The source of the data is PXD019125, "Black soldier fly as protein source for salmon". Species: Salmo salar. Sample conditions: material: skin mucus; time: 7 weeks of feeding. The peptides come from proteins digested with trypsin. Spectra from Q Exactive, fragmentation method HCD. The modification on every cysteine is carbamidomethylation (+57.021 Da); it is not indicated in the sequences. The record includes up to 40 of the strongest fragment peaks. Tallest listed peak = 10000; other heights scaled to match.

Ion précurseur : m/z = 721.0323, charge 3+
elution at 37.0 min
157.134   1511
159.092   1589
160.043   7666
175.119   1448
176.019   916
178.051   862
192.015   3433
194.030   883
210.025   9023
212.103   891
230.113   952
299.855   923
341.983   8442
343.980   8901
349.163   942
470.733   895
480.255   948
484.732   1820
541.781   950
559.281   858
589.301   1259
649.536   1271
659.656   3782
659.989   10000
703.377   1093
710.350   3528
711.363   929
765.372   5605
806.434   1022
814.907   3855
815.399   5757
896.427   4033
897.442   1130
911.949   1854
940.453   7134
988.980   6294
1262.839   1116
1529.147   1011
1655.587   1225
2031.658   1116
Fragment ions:
| m/z | ion |
|---|---|
| 175.119 | y1 +R |
| 480.255 | y4 +SAF |
| 710.350 | y6 +TE |
| 896.427 | y7 +W |
| 765.372 | y12²⁺ |
| 814.907 | y13²⁺ +V |
| 911.949 | y15²⁺ +GH |
| 940.453 | y16²⁺ +G |
| 988.980 | y17²⁺ +P |
| 659.656 | y17³⁺ |
| 157.134 | a2 |
| 212.103 | internal PGG |
| 349.163 | internal PGGH |
| 159.092 | immonium W |
Candidate peptides:
1) LAPGGHVGRFCIWTESAFR [99%]
Formula: C98H145N29O25S | Monoisotopic mass: 2160.0687 Da | Explained intensity: 37% | Cleavages seen: 9 of 18 | Residues whose order the peaks leave open: L1-A2, G5-H6, G8-I12, T14-E15, S16-F18